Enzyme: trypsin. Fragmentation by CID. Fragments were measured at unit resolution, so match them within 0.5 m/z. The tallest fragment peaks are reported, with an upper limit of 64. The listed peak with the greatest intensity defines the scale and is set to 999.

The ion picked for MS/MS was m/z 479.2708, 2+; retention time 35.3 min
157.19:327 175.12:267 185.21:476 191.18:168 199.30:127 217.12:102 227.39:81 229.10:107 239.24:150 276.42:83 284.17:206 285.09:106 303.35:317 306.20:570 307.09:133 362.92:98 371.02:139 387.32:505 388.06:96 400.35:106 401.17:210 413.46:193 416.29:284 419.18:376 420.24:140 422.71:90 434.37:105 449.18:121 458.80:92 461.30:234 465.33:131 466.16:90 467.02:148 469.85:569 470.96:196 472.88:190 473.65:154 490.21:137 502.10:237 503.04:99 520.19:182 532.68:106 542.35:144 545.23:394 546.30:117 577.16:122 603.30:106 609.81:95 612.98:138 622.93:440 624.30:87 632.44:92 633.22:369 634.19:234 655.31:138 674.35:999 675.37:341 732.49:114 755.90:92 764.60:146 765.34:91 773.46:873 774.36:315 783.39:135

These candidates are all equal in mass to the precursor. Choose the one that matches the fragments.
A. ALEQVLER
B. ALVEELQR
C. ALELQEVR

The answer is B, ALVEELQR. Matches among the b and y ions: 5 for A, 13 for B and 5 for C.

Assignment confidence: near certain, 99%
Fragment ions: y(5) (674.35), y(6) (773.46), y(6)^2+ (387.32), b(2) (185.21), y(4) (545.23), y(5) 13C (675.37), a(2) (157.19), y(2) (303.35), y(6) 13C (774.36), y(3) (416.29), y(1) (175.12), b(3) (284.17), b(4) (413.46), b(5) (542.35), b(6) (655.31), b(7) (783.39), y(4) 13C (546.30)